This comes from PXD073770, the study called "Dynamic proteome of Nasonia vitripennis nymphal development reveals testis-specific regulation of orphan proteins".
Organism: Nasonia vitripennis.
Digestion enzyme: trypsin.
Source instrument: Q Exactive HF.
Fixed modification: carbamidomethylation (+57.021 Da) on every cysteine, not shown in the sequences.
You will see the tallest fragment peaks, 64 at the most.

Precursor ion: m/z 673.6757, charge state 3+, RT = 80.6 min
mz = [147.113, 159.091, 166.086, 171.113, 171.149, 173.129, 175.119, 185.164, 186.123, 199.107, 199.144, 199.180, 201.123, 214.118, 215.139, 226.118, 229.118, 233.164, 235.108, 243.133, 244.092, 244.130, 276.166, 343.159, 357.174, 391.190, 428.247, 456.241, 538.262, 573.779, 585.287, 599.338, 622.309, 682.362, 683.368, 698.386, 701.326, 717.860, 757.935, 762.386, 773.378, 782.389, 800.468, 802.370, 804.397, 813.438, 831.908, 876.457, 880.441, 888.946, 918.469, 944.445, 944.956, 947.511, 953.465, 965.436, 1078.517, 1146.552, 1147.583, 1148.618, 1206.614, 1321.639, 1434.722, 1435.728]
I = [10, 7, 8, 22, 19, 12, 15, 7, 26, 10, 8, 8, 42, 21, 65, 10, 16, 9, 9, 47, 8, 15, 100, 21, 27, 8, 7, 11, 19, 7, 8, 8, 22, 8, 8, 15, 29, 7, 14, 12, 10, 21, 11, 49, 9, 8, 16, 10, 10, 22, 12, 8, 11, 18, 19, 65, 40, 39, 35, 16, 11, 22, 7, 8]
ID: IENVEIDKLYTYFDTR (confidence 99%)
Molecular formula: C92H139N21O30
Precursor error: +2.8 ppm
Explained intensity: 65%
Backbone bonds with an ion: 15 of 15
Protein: Uncharacterized protein (A0A7M7TCF4)
Protein positions: 471-486
Species: Nasonia vitripennis
Neutral mass: 2018.005 Da
Order not shown by the fragments: none
Assigned peaks:
175.119,y1
276.166,y2
391.190,y3
538.262,y4
701.326,y5
802.370,y6
965.436,y7
1078.517,y8
1206.614,y9
1321.639,y10
1434.722,y11
717.860,y11++
782.389,y12++
888.946,y14++
953.465,y15++
243.133,b2
357.174,b3
456.241,b4
585.287,b5
773.378,y12-H2O++
944.956,y15-NH3++
215.139,a2
428.247,a4
186.123,internal-NV-CO
201.123,internal-VE-CO
214.118,internal-NV
229.118,internal-VE
244.092,internal-EN
244.130,internal-DK
343.159,internal-ENV
1435.728,y11 isotope